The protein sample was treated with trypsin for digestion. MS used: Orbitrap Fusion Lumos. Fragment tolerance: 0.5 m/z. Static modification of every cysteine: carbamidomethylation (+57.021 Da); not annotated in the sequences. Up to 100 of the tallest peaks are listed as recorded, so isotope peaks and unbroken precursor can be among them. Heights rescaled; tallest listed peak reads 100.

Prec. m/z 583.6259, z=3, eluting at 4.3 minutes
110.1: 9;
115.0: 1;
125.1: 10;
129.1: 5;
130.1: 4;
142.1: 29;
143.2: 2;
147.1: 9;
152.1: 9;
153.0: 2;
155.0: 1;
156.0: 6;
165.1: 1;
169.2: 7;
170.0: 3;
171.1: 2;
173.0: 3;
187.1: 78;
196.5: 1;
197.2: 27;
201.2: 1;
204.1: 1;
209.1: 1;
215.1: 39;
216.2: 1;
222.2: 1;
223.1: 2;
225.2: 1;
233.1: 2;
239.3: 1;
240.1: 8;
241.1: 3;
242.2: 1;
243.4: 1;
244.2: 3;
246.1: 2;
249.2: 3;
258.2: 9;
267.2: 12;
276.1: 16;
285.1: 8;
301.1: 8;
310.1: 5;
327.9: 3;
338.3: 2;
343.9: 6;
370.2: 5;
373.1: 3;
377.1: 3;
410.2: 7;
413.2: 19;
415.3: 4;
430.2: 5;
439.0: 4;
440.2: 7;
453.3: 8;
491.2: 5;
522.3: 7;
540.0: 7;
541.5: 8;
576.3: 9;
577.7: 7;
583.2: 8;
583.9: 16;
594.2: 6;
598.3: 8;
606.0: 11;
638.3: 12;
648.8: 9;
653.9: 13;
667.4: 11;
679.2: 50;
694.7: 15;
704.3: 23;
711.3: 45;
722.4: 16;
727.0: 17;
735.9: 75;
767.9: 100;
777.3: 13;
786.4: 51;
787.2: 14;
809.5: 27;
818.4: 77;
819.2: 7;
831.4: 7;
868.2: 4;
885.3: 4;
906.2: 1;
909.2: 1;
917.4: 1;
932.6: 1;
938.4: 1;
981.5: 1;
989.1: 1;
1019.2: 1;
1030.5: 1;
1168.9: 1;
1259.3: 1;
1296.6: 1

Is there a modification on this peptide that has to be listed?
Yes: oxidation on M5.

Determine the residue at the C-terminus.
The residue is lysine (K).

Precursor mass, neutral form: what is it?
The m/z less the proton mass (1.00728), all multiplied by 3, is 1747.856 Da.

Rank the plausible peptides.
{"LTLSM(+15.99)RPDDKYHEK": 0.99}

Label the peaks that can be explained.
imm(H) = 110.1 | y1-H2O+ = 129.1 | y1+ = 147.1 | a2+ = 187.1 | b2-H2O+ = 197.2 | b2+ = 215.1 | y2-H2O+ = 258.2 | y2+ = 276.1 | y6++ = 410.2 | y3+ = 413.2 | b4+ = 415.3 | y4+ = 576.3 | p-H2O+++ = 577.7 | y9++ = 594.2 | y5+ = 704.3 | y11++ = 711.3 | y12++ = 767.9 | y13-H2O++ = 809.5 | y13++ = 818.4

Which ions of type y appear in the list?
y1, y2, y3, y4, y5, y6, y9, y11, y12 and y13.

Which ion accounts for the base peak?
Assignment for m/z 767.9: y12++, i.e. the last 12 residues (LSMRPDDKYHEK), charge 2+.